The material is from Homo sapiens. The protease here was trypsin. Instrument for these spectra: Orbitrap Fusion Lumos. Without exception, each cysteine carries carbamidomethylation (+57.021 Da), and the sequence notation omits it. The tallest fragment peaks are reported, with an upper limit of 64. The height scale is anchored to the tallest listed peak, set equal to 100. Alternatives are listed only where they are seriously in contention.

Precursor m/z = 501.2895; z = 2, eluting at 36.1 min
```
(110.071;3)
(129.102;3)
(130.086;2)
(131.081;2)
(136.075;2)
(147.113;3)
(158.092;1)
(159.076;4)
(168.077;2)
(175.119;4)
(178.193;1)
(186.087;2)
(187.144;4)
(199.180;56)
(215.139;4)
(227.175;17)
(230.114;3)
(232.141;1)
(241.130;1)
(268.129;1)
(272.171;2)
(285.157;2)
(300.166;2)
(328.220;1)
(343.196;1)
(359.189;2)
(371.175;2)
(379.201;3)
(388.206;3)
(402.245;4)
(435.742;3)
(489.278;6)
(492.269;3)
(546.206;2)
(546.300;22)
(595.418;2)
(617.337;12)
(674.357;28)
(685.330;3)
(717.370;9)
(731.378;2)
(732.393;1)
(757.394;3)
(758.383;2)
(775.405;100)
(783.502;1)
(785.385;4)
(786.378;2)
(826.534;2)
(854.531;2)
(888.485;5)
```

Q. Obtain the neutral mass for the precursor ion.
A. First m/z − 1.00728, then × 2: 1000.564 Da.

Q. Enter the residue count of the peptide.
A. A total of 8 residues.

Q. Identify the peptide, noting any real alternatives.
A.
* LLTENQRK - 0.90

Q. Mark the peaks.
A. y1 = 147.113; y5 = 674.357; y6 = 775.405; y6++ = 388.206; y7 = 888.485; b2 = 227.175; b3 = 328.220; y1-H2O = 129.102; y1-NH3 = 130.086; y6-H2O = 757.394; y6-NH3 = 758.383; y6-H2O++ = 379.201; y7-H2O++ = 435.742; a2 = 199.180; int LT-CO = 187.144; int LT = 215.139

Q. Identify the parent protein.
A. Probable helicase senataxin (SETX, Q7Z333), residues 1980 to 1987.

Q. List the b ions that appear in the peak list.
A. b2 and b3.

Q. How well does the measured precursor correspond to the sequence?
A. -2.1 ppm, based on a calculated m/z of 501.2905.

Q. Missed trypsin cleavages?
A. 1, namely after R7.